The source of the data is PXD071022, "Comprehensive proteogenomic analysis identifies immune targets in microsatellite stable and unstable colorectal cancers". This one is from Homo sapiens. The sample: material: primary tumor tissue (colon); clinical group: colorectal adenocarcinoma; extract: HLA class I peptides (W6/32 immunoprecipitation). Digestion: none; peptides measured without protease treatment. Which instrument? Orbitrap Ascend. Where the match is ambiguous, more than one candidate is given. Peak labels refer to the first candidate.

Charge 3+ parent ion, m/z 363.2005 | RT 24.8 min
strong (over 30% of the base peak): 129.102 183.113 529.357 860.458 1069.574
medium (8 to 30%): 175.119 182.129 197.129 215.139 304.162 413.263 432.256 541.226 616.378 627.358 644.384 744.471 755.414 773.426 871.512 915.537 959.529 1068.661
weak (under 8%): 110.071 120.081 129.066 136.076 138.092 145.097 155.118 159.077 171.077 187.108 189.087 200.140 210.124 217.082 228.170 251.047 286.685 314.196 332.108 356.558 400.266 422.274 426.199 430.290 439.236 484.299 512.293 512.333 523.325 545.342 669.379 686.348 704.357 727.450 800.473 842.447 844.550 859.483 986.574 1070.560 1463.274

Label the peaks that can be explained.
175.119 y1, 187.108 internal-VS, 189.087 internal-SE-CO, 200.140 a2, 210.124 b2-H2O, 217.082 internal-SE, 314.196 y2-NH3, 332.108 internal-SED, 413.263 y3-NH3, 426.199 b4-H2O, 430.290 y3, 512.333 y4-NH3, 529.357 y4, 541.226 b5-H2O, 627.358 y5-NH3, 644.384 y5, 755.414 y6-H2O, 773.426 y6, 842.447 y7-H2O, 860.458 y7, 959.529 y8

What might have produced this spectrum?
* QVSEDVVRR (very high)
Probably co-isolated: EIVKAIKER (3+, m/z 362.56): 304.162 y2, 432.256 y3, 545.342 y4, 616.378 y5, 744.471 y6